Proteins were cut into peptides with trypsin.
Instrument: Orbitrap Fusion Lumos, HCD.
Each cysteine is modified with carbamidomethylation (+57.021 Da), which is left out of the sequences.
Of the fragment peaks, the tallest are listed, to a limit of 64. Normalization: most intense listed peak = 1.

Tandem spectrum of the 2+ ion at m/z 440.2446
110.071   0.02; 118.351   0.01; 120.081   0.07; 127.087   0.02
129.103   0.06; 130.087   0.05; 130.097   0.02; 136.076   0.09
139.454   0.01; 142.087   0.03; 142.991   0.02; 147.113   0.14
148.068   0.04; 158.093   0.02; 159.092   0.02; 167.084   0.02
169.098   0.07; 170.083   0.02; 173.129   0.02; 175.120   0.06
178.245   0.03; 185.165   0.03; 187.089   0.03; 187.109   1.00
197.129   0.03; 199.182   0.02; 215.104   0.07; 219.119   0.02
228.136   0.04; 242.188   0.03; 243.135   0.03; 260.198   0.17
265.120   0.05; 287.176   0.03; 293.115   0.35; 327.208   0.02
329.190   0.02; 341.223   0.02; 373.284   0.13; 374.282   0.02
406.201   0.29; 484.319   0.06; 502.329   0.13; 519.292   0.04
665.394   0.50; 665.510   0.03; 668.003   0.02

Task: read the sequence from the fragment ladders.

Precursor record: m/z 440.2446 | charge 2+ | neutral mass 878.475 Da.

y series (read from the C-terminus; start 19.018, water plus a proton):
y1 147.113: +128.095 = K
y2 260.198: +113.085 = L/I
y3 373.284: +113.086 = L/I
y4 502.329: +129.045 = E
y5 665.394: +163.065 = Y
Whole peptide (MH+) minus the last y ion: 214.09 = perhaps D + V (order unknown)

That gives [214.09]YELLK; these steps do not settle the rest. L stands for leucine or isoleucine, which have the same mass.

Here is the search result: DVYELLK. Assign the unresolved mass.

214.09 = DV (calculated 214.095)
The whole peptide comes to 878.475 Da, against 878.475 measured.

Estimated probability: 0.99
Peak assignments:
- 129.103: y1-H2O
- 130.087: y1-NH3
- 136.076: Y immonium
- 147.113: y1
- 187.109: a2
- 215.104: b2
- 242.188: y2-H2O
- 243.135: internal EL
- 260.198: y2
- 265.120: internal YE-CO
- 293.115: internal YE
- 373.284: y3
- 406.201: internal YEL
- 484.319: y4-H2O
- 502.329: y4
- 665.394: y5